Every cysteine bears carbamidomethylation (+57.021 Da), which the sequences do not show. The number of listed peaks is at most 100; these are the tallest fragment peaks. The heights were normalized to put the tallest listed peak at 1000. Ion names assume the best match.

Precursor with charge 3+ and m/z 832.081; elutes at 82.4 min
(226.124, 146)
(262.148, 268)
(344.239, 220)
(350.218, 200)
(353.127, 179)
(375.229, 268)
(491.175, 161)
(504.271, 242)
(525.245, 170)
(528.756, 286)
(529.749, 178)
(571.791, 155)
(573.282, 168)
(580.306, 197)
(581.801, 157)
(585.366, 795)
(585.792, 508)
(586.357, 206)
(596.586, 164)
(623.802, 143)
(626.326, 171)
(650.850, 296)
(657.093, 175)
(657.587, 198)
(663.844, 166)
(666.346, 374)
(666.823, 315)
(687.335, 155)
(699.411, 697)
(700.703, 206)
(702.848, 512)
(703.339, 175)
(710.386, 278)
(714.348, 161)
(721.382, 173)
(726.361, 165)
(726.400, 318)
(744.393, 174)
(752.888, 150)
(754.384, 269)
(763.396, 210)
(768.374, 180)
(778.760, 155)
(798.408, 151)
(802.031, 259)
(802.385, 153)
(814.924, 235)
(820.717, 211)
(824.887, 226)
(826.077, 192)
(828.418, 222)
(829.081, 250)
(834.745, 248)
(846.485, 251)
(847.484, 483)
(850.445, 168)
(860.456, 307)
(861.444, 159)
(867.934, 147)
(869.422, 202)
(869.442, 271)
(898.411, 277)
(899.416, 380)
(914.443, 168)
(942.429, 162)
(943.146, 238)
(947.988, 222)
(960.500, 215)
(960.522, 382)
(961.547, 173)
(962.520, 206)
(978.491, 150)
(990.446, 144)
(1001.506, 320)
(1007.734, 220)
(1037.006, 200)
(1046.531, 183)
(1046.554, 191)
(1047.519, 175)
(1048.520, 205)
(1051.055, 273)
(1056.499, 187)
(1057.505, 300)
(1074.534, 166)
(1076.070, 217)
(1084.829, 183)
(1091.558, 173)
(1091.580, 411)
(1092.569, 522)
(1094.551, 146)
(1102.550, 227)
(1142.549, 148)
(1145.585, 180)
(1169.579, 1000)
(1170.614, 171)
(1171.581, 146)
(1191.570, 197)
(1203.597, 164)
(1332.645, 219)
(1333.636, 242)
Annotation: -
Best candidate: not identified
Neutral mass: 2493.221 Da

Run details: Species sampled: Homo sapiens. Sample conditions: material: esophagogastric junction tissue. Enzymatic digestion was performed using trypsin. MS used: autoflex.